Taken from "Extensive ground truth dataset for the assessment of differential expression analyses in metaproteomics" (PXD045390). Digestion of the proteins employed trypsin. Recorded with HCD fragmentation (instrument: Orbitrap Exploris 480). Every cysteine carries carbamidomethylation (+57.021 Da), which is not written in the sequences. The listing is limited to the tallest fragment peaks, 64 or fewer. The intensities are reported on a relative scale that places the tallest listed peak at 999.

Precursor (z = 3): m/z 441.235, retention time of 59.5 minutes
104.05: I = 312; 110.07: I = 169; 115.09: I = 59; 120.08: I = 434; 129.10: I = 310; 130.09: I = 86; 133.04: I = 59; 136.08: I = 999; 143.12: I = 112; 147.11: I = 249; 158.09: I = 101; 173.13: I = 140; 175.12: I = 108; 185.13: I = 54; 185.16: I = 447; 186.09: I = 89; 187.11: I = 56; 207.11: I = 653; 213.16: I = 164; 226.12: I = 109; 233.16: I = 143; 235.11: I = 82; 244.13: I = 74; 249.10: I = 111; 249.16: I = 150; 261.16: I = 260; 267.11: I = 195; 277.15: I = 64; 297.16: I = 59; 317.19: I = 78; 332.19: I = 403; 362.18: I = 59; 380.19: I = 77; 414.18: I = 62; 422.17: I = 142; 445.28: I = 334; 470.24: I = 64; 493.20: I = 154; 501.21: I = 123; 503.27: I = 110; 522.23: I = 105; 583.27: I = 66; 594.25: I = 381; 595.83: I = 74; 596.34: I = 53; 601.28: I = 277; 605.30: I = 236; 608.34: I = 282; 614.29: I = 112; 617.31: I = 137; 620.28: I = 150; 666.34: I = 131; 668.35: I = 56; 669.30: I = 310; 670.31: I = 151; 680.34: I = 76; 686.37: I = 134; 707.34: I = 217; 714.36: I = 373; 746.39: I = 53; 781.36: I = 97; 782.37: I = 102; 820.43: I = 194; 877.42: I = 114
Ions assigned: imm(M) at 104.05, y_1-H2O at 129.10, y_1-NH3 at 130.09, imm(Y) at 136.08, y_1 at 147.11, y_2-NH3 at 244.13, y_2 at 261.16, y_3 at 332.19, y_4 at 445.28, y_10++ at 595.83, b_5 at 601.28, y_5 at 608.34, a_6 at 686.37, b_6 at 714.36, b_7 at 877.42
Best hit: MDRPTLYIANK (99%)
Calculated mass: 1320.6860 Da | Intensity explained: 38% | Bonds covered: 7 of 10
Likely co-fragmented peptide: SFEHLITACDK (3+, m/z 440.88): b_2 at 235.11, y_3 at 422.17, b_4 at 501.21, y_5 at 594.25, b_5 at 614.29, y_6 at 707.34, y_7 at 820.43